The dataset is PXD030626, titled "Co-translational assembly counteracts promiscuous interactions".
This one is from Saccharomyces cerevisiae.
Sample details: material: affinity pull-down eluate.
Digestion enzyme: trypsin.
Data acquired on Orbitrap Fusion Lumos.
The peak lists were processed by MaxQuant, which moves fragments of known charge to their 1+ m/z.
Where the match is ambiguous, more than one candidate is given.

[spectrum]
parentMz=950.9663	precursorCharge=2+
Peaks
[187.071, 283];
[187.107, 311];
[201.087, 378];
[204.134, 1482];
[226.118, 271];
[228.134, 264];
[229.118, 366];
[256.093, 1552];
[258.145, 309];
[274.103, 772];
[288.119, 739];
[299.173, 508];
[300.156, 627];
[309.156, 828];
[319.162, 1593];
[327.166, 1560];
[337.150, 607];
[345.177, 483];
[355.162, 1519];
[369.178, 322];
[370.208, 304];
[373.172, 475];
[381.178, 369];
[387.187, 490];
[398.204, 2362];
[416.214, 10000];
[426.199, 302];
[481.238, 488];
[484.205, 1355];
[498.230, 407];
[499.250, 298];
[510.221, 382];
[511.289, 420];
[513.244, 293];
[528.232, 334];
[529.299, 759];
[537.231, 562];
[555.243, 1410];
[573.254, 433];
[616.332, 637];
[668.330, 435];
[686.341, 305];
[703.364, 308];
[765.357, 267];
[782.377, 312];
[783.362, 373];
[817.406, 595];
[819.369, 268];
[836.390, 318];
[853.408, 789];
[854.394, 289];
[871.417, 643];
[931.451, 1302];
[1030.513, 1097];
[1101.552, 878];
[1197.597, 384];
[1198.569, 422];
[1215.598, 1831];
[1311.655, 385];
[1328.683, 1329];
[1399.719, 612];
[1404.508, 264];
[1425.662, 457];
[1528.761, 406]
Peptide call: EGSVEAINAVNNSSLPN[+0.9840]GK (almost certain, 99%)
Modifications: deamidation on N17
Monoisotopic mass: 1899.9174 Da
Backbone bonds with an ion: 16 of 18
Measured neutral mass: 1899.918 Da
Peak identities: y4 (416.214); y4-H2O (398.204); y12 (1215.598); y3 (319.162); b3-H2O (256.093); b4-H2O (355.162); y2 (204.134); b6-H2O (555.243); b5-H2O (484.205); y13 (1328.683); y9 (931.451); y10 (1030.513); y11 (1101.552); b9-H2O (853.408); b3 (274.103); y5 (529.299); b9 (871.417); y6 (616.332); VEA internal (300.156); y14 (1399.719); y8 (817.406); AIN internal (299.173); SVEA internal (387.187); a4 (345.177); b4 (373.172); b7-H2O (668.330); b6 (573.254); b12 (1198.569); y15 (1528.761); y13-NH3 (1311.655); y12-H2O (1197.597); EA internal (201.087); VE internal (229.118); y2-NH3 (187.107); y7 (703.364); b7 (686.341); AINA internal (370.208); b9-NH3 (854.394); b2 (187.071); IN internal (228.134)